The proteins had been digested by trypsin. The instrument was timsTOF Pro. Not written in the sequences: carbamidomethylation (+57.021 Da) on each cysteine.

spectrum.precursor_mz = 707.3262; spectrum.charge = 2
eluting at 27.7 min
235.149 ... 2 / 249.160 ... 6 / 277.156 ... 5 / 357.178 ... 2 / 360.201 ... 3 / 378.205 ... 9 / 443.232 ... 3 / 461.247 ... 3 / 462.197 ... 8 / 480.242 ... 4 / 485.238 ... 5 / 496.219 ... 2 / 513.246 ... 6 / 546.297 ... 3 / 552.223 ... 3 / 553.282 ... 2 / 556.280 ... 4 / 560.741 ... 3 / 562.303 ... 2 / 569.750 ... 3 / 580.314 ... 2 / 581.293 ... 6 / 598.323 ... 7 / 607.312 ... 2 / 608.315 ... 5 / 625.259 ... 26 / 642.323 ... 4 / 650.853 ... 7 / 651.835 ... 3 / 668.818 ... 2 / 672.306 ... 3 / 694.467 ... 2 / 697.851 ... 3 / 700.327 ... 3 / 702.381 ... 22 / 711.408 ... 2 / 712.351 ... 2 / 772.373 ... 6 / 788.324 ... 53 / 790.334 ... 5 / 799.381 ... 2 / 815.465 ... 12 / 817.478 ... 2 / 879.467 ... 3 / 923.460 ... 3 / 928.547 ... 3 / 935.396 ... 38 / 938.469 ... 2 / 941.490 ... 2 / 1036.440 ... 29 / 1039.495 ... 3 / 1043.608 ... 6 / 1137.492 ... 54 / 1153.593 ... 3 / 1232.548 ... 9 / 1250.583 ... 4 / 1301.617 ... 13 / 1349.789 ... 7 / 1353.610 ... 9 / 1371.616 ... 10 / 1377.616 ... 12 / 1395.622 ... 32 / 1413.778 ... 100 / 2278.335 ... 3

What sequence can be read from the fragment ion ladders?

Precursor: m/z 707.3262; charge: 2+; neutral mass: 1412.638 Da.

y ions in order from the C-terminus, measured from water plus a proton (19.018):
y ion 462.197: +443.179 = a gap, left open
y ion 625.259: +163.062 = Y
y ion 788.324: +163.065 = Y
y ion 935.396: +147.072 = F
y ion 1036.440: +101.044 = T
y ion 1137.492: +101.052 = T
y ion 1250.583: +113.091 = L/I
Between the last y ion and the whole peptide (MH+): 163.06 = Y

Stepping through the b ions from the N-terminus, beginning from a proton (1.007):
b2 277.156: +276.149 = tentatively L/I + Y, order unknown
b3 378.205: +101.049 = T

These steps get as far as YLTTFYY<443.179>, leaving the gaps open. I and L are not distinguished.

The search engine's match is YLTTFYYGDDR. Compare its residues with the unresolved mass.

443.179 Da is GDDR, whose residues add up to 443.176.
Total: 1412.625 Da calculated, 1412.638 Da from the precursor.

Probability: 99%
Peak assignments: 1137.492 y9, 788.324 y6, 935.396 y7, 1036.440 y8, 625.259 y5, 378.205 b3, 462.197 y4, 249.160 a2, 277.156 b2, 608.315 b5-H2O, 1250.583 y10, 461.247 b4-H2O, 560.741 y9-NH3^2